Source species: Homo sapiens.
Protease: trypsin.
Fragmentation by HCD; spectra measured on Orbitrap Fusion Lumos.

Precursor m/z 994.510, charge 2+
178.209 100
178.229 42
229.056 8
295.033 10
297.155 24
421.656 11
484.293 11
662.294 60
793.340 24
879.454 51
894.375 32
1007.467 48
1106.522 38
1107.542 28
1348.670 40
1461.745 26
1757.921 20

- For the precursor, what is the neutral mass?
  1987.005 Da. Working: subtract the proton mass 1.00728 from the m/z, then multiply by 2.

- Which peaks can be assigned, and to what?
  {"662.294": "y5+", "793.340": "y6+", "894.375": "y7+", "1007.467": "y8+", "1106.522": "y9+", "1348.670": "y10+", "1461.745": "y11+", "1757.921": "y14+", "879.454": "y14++", "297.155": "internal-PAQ"}

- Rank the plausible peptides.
  VMPAQLK[+114.0429]VLTMPETC[+57.0215]R
Match confidence: 99%

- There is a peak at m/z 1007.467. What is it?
  The identity of the m/z 1007.467 peak is y8+: the last 8 residues (LTMPETCR), charge 1+.

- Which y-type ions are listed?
  y5, y6, y7, y8, y9, y10, y11 and y14.